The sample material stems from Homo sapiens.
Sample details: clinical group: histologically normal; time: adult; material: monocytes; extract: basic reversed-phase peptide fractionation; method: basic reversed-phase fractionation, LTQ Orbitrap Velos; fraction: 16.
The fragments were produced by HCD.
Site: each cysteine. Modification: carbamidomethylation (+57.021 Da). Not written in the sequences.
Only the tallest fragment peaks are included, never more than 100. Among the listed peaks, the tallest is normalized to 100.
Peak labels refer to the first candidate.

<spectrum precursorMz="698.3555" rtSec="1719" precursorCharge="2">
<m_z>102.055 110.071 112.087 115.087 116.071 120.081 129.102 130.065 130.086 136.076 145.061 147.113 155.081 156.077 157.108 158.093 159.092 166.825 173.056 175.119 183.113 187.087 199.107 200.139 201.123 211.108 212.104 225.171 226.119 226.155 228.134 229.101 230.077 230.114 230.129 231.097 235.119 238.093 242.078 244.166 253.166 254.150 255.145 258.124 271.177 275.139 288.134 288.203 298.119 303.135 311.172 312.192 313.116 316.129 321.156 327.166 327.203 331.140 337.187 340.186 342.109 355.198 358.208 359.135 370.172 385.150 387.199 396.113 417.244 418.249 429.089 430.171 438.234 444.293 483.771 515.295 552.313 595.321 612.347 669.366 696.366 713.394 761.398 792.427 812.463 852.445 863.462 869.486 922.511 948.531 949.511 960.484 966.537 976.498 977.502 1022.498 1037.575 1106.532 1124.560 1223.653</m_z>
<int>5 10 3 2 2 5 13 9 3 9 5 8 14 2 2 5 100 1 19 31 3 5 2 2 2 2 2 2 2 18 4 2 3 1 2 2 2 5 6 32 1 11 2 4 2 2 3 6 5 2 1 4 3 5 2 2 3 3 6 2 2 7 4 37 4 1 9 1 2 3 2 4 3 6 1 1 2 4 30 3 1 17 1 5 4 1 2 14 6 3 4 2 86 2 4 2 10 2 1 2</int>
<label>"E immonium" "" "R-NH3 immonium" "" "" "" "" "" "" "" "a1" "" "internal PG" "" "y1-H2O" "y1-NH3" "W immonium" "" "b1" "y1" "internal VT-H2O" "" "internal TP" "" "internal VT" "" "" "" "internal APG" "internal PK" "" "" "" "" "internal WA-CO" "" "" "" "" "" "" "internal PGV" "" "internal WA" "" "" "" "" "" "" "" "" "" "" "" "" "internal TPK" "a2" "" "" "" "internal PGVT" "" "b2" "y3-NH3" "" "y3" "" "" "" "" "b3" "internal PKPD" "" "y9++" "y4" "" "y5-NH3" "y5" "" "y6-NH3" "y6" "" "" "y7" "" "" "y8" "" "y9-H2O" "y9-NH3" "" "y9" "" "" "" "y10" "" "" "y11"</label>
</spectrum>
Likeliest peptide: [Carbamyl]-EWAPGVTPKPDR (confidence 99%)
Chemical formula: C62H94N18O19
Precursor mass error: +1.6 ppm
Cleavages seen: 10 of 11
Taxon: Homo sapiens
Neutral mass: 1394.696 Da